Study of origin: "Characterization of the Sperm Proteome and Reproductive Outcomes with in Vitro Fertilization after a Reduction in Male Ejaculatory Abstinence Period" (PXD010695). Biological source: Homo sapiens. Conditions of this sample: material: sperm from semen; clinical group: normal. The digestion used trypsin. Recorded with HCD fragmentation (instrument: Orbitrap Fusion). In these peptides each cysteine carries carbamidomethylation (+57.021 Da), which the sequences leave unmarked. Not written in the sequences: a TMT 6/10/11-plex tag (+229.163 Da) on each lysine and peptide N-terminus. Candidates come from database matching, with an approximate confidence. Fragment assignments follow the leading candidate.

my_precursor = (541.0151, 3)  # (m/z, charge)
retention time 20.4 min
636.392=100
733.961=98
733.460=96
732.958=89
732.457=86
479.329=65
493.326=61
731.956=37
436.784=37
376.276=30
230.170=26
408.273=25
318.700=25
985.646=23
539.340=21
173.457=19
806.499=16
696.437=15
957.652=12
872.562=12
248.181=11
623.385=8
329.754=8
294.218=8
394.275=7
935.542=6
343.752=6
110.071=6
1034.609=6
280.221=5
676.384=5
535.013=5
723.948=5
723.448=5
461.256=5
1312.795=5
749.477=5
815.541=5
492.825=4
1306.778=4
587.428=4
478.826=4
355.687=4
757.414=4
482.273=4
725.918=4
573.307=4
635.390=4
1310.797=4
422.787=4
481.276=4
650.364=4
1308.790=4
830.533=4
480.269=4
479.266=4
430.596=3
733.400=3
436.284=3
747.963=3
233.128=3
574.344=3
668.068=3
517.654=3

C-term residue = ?
K, lysine.

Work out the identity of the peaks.
ion	m/z
y1+	376.276
y2+	539.340
y3+	636.392
y3++	318.700
y4+	749.477
y5+	806.499
y6+	935.542
y7+	1034.609
b1+	587.428
b1++	294.218
b2++	343.752
b3+	815.541
b3++	408.273
b4+	872.562
b4++	436.784
b5+	985.646
b5++	493.326
b7++	623.385
y4-NH3+	732.457
a5+	957.652
precursor-H2O+++	535.013
intact tag	230.170

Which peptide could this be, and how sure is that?
KVEGLPYK
Posterior probability: 99%

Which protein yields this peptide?
Cilia- and flagella-associated protein 107 (CFAP107, Q8N1D5), residues 73 to 80.

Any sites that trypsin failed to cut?
1, located after K1.

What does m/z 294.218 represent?
m/z 294.218 represents b1++, namely the first residue (K), charge 2+.